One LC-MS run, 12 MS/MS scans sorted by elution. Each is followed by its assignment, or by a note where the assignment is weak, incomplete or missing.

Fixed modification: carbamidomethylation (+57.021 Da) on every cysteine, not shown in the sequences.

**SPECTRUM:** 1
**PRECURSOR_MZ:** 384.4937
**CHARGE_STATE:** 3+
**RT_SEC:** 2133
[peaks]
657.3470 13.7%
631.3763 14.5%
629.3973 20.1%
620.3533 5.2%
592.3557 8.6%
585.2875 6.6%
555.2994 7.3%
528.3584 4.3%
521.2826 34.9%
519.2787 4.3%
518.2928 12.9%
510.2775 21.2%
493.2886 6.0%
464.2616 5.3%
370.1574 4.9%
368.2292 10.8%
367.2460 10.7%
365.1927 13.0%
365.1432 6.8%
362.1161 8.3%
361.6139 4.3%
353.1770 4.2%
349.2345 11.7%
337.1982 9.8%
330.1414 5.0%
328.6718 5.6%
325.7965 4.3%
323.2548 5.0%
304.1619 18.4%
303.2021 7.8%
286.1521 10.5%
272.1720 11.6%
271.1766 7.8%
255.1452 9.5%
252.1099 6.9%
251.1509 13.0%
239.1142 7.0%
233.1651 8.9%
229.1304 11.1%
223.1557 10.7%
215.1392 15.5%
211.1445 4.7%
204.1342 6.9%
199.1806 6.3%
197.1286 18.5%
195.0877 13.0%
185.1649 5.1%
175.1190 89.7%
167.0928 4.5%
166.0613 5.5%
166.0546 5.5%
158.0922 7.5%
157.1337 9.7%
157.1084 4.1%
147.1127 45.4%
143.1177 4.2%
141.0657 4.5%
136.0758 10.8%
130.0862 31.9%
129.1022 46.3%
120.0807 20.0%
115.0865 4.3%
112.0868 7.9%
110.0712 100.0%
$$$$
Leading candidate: not identified
Measured neutral mass: 1150.459 Da
A peptide near this m/z would explain some peaks: HGGIVGVK (2+), giving y1 (147.1127) | b2 (195.0877) | b3 (252.1099) | y3 (303.2021) | b4 (365.1927) | b5 (464.2616) | b6 (521.2826) | b7 (620.3533) | y7 (629.3973)

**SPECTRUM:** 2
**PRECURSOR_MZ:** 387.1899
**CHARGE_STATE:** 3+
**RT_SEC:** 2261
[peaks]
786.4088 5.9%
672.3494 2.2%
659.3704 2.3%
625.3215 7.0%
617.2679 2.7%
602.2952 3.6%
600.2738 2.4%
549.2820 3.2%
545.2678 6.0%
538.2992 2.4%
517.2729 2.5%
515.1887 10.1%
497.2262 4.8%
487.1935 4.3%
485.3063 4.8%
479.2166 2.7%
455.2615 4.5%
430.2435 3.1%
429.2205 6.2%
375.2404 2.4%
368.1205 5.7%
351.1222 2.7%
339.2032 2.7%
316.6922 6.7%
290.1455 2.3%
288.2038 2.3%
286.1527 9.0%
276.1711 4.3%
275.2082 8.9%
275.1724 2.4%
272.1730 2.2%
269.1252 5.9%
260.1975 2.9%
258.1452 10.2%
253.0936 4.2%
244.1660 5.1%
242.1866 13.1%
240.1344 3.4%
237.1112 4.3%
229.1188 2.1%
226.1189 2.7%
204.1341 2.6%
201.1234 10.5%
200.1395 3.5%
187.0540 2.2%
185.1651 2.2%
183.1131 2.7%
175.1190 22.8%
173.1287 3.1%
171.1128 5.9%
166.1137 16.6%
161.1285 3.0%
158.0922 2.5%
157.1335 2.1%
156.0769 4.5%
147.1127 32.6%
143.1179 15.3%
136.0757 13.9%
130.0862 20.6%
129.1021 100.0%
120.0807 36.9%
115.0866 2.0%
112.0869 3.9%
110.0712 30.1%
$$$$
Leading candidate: unassigned
Measured neutral mass: 1158.548 Da

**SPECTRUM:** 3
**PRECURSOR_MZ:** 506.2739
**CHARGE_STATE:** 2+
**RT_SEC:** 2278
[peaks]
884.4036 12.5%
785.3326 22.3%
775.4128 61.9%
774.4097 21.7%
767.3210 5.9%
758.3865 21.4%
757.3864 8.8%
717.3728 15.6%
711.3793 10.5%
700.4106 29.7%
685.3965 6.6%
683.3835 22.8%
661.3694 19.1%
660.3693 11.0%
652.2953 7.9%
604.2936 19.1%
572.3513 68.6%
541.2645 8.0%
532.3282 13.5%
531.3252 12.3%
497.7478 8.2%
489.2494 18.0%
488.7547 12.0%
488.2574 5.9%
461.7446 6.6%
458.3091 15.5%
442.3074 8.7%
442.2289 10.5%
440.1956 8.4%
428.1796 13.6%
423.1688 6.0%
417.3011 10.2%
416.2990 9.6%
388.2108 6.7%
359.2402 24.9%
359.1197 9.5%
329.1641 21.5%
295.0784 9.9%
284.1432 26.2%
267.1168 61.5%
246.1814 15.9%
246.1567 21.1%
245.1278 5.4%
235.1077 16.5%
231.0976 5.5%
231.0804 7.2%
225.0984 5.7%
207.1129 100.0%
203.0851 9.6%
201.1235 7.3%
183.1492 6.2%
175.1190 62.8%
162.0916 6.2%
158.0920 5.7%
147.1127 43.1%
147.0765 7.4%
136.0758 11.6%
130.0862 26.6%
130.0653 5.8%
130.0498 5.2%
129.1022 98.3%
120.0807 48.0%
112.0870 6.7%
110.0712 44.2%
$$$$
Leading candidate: no confident match
Measured neutral mass: 1010.533 Da

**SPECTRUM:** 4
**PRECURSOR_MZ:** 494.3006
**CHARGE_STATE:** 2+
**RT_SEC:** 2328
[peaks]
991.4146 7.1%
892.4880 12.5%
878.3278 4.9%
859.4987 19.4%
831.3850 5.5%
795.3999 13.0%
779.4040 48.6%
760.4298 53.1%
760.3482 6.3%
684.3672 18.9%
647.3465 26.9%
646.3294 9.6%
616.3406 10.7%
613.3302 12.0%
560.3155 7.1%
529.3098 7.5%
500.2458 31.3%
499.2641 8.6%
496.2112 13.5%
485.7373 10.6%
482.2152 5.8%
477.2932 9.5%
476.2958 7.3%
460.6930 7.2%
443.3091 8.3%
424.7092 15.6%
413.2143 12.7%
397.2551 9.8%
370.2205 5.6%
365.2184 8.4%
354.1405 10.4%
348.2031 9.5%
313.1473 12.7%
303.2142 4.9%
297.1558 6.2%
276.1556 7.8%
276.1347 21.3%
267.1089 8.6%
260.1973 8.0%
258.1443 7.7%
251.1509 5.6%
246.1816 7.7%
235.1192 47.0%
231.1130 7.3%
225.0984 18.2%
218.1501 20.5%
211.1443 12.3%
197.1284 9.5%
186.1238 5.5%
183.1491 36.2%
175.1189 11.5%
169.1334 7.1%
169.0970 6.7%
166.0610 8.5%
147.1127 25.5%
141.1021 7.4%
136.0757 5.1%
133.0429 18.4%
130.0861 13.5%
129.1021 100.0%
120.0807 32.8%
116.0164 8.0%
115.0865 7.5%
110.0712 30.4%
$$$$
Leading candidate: KVLSAISNR
Estimated confidence: probable
Calculated monoisotopic mass: 986.5873 Da; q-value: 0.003; Measured neutral mass: 986.587 Da
What each peak is: y1 (175.1189) | b2-NH3 (211.1443) | y5 (560.3155) | y6 (647.3465) | y7 (760.4298) | y8 (859.4987)

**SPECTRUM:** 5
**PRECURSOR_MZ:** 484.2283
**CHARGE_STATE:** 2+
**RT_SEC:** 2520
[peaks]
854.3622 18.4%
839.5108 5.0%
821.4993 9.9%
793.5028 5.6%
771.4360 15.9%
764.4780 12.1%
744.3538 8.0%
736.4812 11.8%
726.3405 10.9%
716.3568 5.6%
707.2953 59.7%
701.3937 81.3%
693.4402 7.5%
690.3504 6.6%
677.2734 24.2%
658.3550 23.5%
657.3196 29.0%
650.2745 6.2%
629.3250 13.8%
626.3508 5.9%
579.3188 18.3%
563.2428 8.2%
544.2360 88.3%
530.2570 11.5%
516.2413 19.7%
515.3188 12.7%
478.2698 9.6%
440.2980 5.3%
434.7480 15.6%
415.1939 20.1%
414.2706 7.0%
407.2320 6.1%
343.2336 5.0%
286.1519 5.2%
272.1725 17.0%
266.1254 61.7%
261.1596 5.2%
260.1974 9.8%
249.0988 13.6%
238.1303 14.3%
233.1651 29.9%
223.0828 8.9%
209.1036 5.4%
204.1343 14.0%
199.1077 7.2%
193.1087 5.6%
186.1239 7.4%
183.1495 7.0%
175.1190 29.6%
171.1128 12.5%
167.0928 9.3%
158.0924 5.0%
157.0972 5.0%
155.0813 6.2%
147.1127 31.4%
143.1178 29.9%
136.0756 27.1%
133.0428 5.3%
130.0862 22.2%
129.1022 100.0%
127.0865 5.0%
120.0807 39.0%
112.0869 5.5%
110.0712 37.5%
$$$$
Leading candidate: LFGSSGEDR
Estimated confidence: probable
Calculated monoisotopic mass: 966.4407 Da; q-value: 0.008; Measured neutral mass: 966.442 Da
What each peak is: imm R-NH3 (112.0869) | imm F (120.0807) | y1-NH3 (158.0924) | y1 (175.1190) | a2 (233.1651) | b2 (261.1596) | y5 (563.2428) | y6 (650.2745) | y7 (707.2953) | y8 (854.3622)
Looks chimeric with: REEELSQTAM[Oxidation]LK (3+), giving y1 (147.1127) | y2 (260.1974) | b2 (286.1519) | y3 (407.2320) | b3 (415.1939) | y4 (478.2698) | b4 (544.2360) | y5 (579.3188) | b5 (657.3196) | b6 (744.3538)

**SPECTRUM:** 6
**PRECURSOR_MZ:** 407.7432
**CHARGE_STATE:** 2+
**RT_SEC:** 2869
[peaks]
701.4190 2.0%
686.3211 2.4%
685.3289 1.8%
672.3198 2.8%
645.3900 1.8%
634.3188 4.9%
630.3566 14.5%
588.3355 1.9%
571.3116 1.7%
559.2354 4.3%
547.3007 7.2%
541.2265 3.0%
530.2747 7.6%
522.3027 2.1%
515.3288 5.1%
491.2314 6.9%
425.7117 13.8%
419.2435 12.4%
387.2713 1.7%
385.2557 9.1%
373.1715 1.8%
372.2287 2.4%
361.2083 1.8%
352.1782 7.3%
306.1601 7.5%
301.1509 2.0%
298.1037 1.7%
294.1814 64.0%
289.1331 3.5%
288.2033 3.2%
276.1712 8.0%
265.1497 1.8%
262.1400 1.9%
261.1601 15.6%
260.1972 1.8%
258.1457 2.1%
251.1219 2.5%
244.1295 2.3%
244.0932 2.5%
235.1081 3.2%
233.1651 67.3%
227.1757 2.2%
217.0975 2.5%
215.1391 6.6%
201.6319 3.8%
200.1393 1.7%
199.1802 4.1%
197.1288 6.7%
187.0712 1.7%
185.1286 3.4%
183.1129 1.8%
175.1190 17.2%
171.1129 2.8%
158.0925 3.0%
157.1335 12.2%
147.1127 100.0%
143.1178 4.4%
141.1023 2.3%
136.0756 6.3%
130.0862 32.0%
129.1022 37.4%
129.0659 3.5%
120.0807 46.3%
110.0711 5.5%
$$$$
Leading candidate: ALDQVIR
Estimated confidence: probable
Calculated monoisotopic mass: 813.4709 Da; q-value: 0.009; Measured neutral mass: 813.472 Da
What each peak is: a2 (157.1335) | y1-NH3 (158.0925) | y1 (175.1190) | b2 (185.1286) | y2 (288.2033) | y6^2 (372.2287) | y3 (387.2713) | y4 (515.3288) | y5 (630.3566)
Looks chimeric with: KDEEGLQIMR (3+), giving b2 (244.1295) | y2 (306.1601) | b3 (373.1715) | y3 (419.2435) | y4 (547.3007) | b5 (559.2354) | b6 (672.3198)

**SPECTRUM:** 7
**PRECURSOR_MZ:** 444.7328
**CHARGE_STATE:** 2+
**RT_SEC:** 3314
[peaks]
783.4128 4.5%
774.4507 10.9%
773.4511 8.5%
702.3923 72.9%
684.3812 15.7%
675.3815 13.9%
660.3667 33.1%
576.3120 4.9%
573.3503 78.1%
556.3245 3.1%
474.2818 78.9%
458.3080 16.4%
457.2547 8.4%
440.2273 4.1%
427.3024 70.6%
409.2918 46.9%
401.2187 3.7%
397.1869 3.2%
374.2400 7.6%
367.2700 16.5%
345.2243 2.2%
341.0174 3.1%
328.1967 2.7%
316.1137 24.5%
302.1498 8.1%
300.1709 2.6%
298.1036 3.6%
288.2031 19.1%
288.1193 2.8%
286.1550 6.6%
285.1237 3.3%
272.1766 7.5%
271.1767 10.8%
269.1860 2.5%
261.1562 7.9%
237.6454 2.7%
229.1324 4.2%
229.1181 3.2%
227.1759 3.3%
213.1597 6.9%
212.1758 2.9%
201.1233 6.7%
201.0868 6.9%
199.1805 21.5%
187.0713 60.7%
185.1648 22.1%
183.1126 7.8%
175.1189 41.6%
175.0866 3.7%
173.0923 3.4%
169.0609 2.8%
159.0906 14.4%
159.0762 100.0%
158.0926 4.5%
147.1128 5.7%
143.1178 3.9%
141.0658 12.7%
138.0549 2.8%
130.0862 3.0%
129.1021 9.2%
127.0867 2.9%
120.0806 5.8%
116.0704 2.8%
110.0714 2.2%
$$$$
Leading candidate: DAEVWIR
Estimated confidence: probable
Calculated monoisotopic mass: 887.4501 Da; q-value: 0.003; Measured neutral mass: 887.451 Da
What each peak is: y1-NH3 (158.0926) | a2 (159.0762) | imm W (159.0906) | b2-H2O (169.0609) | AE-CO internal (173.0923) | y1 (175.1189) | b2 (187.0713) | AE internal (201.0868) | EV-CO internal (201.1233) | EV internal (229.1181) | y2-NH3 (271.1767) | WI-CO internal (272.1766) | VW internal (286.1550) | a3 (288.1193) | y2 (288.2031) | b3-H2O (298.1036) | WI internal (300.1709) | b3 (316.1137) | y3-NH3 (457.2547) | y3 (474.2818) | y4-NH3 (556.3245) | y4 (573.3503) | y5-H2O (684.3812) | y5 (702.3923)

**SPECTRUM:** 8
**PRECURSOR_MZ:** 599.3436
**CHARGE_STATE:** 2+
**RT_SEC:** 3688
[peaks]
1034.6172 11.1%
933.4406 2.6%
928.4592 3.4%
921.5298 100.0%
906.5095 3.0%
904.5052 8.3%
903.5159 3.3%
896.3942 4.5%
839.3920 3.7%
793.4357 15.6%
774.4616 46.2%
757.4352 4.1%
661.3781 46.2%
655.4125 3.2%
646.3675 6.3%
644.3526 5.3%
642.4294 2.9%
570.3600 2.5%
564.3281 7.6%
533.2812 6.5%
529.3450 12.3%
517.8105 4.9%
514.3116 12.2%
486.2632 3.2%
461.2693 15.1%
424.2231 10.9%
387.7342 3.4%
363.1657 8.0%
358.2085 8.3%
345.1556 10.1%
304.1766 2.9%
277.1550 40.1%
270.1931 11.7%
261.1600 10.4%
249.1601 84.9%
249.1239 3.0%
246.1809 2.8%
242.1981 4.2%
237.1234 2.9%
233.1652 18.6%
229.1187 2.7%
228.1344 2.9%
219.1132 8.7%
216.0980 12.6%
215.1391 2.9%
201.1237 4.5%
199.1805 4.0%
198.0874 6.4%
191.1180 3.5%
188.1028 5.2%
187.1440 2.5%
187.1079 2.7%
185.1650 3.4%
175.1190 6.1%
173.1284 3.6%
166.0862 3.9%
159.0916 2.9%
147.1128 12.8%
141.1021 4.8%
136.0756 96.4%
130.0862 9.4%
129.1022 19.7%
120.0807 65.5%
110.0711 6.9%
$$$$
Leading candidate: LYFKRVPM[Oxidation]K
Estimated confidence: possible
Lower-ranked matches: YLFKRVPM[Oxidation]K - unlikely
Measured neutral mass: 1196.673 Da
What each peak is, assuming the first: imm F (120.0807) | y1-H2O (129.1022) | y1-NH3 (130.0862) | imm Y (136.0756) | y1 (147.1128) | y4-NH3^2 (237.1234) | a2 (249.1601) | b2 (277.1550) | y6^2 (387.7342) | b3 (424.2231) | y7^2 (461.2693) | y5 (646.3675) | y6-NH3 (757.4352) | y6 (774.4616) | y7-NH3 (904.5052) | y7 (921.5298)

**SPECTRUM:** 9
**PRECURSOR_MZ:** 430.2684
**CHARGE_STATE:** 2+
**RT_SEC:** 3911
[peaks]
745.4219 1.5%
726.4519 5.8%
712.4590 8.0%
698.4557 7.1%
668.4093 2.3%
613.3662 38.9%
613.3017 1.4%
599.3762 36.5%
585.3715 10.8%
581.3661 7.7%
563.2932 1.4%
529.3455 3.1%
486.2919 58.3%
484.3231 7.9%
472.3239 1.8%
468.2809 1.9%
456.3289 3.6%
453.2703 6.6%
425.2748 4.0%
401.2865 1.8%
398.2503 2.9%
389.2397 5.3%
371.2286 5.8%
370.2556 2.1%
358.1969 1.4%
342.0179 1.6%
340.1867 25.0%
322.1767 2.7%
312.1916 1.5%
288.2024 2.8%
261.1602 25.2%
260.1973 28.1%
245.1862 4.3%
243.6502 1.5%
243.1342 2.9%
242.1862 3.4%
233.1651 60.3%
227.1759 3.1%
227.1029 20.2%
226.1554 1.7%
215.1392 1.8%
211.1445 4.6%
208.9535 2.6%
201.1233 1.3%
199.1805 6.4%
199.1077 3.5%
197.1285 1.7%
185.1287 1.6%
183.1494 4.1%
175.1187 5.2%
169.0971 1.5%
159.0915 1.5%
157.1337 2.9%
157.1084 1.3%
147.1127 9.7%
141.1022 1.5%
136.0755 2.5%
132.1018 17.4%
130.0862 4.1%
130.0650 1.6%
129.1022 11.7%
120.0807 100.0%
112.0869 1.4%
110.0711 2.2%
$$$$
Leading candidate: FLLPELK
Estimated confidence: confident
Calculated monoisotopic mass: 858.5215 Da; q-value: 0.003; Measured neutral mass: 858.522 Da
What each peak is: imm F (120.0807) | y1-H2O (129.1022) | y1-NH3 (130.0862) | y1 (147.1127) | LP-CO internal (183.1494) | PE-CO internal (199.1077) | LL-CO internal (199.1805) | LP internal (211.1445) | EL-CO internal (215.1392) | PE internal (227.1029) | LL internal (227.1759) | a2 (233.1651) | y2-H2O (242.1862) | EL internal (243.1342) | y4^2 (243.6502) | y2 (260.1973) | b2 (261.1602) | LPE-H2O internal (322.1767) | LPE internal (340.1867) | y3-H2O (371.2286) | y3 (389.2397) | LLPE internal (453.2703) | y4-H2O (468.2809) | y4 (486.2919) | y5-H2O (581.3661) | y5 (599.3762) | y6 (712.4590)

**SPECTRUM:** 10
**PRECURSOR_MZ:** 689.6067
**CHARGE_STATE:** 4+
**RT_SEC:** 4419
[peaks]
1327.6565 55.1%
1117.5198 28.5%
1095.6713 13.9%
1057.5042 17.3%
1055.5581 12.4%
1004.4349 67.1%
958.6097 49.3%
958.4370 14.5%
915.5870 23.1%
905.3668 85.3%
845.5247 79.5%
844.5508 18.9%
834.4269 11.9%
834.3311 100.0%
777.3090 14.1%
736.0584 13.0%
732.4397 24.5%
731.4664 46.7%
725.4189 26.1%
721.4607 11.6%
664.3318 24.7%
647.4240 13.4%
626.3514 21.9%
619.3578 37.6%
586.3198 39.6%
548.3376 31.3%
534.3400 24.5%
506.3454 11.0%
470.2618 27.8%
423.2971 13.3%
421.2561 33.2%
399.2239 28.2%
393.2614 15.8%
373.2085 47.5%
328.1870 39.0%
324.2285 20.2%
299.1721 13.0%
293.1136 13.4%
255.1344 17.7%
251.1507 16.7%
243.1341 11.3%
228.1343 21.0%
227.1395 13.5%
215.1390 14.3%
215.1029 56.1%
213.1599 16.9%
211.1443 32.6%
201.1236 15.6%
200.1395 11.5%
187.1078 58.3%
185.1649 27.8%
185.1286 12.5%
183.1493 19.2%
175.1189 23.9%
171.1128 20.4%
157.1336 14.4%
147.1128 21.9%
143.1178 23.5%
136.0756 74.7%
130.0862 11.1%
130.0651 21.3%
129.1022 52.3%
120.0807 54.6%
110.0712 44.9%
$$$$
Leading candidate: GVYETPGGTILYTAHQALEHLTLDR
Estimated confidence: unlikely
Measured neutral mass: 2754.398 Da
What each peak is: imm H (110.0712) | a2 (129.1022) | imm Y (136.0756) | y1 (175.1189) | y10^3 (399.2239) | y20^3 (736.0584) | y14^2 (834.4269)

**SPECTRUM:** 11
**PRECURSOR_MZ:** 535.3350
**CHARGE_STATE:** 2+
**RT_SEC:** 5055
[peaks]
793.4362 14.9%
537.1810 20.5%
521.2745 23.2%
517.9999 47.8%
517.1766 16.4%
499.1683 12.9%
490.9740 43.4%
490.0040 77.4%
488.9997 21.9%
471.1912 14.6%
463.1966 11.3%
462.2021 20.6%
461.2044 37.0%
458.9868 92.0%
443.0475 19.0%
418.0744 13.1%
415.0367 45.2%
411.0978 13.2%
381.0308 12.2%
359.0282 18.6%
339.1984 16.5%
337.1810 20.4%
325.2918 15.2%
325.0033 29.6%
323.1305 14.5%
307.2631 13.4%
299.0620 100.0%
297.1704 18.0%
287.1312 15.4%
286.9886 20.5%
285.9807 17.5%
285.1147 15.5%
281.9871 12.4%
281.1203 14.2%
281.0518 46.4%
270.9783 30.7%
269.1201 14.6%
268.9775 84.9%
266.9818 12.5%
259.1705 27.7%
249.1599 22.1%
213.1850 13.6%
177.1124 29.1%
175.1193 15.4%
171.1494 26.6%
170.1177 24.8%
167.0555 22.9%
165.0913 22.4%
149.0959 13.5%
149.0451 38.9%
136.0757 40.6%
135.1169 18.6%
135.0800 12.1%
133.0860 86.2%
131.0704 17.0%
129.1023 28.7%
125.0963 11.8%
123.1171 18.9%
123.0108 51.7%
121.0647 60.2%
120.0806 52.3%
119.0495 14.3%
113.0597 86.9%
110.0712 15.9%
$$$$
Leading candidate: no reliable match
Measured neutral mass: 1068.655 Da

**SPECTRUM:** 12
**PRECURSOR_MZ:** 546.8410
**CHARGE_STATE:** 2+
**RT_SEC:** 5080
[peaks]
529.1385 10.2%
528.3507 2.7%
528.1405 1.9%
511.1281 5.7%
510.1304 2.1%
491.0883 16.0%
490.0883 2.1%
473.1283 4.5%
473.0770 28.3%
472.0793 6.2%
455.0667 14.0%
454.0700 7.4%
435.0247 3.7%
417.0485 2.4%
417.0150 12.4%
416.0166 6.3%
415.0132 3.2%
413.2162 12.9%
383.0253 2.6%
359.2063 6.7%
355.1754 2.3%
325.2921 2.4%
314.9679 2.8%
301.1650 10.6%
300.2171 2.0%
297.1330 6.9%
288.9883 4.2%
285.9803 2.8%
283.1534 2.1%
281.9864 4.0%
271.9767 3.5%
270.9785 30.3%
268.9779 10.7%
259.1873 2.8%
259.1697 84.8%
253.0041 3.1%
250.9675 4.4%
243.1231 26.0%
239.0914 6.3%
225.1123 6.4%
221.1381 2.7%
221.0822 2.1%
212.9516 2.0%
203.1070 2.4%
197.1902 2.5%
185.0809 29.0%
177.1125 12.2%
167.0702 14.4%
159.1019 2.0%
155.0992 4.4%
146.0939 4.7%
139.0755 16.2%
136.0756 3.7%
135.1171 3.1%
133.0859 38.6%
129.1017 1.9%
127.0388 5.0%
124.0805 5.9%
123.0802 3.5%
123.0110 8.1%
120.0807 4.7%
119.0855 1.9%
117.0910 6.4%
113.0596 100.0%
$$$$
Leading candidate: no reliable match
Measured neutral mass: 1091.667 Da

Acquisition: Protein cleavage by trypsin. MS/MS on Orbitrap Exploris 480, fragmentation by HCD.